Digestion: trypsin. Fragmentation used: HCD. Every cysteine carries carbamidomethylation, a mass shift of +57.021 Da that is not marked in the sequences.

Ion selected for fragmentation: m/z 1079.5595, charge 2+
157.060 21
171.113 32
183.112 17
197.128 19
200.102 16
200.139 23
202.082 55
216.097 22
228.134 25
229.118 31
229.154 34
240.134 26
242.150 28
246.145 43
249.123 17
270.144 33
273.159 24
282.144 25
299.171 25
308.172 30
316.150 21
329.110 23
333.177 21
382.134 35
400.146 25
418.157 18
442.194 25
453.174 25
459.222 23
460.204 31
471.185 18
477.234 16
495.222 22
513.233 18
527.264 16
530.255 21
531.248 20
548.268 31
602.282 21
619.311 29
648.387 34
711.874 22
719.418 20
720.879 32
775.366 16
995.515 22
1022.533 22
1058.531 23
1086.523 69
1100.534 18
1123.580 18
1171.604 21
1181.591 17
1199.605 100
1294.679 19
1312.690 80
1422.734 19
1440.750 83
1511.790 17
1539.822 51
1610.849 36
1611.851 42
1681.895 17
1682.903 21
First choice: VAFTGSTEVGHLIQVAAGSSNL
Reliability: confident
Chemical formula: C94H152N26O32; Monoisotopic mass: 2157.1066 Da; Precursor error: -1.0 ppm; Matched intensity: 65%; Bonds covered: 10 of 21; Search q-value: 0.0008; Observed mass: 2157.104 Da; Specificity: one end was not made by the enzyme; Residues whose order the peaks leave open: V1-A2, F3-H11, G18-S19, N21-L22
Labelled peaks:
171.11,b2
200.10,internal-AAG
202.08,internal-SN
216.10,internal-AGS
228.13,y2-H2O
229.12,y2-NH3
242.15,internal-IQ
246.15,y2
249.12,internal-FT
299.17,internal-QVA
308.17,internal-GHL
316.15,y3-NH3
333.18,y3
459.22,y5-H2O
460.20,y5-NH3
477.23,y5
530.26,y6-H2O
548.27,y6
602.28,y7-NH3
619.31,y7
711.87,b14-H2O 2+
720.88,b14 2+
775.37,b8-H2O
1058.53,a11
1086.52,b11
1181.59,b12-H2O
1199.61,b12
1294.68,b13-H2O
1312.69,b13
1422.73,b14-H2O
1440.75,b14
1539.82,b15
1610.85,b16
1611.85,b16 isotope
1681.90,b17
1682.90,b17 isotope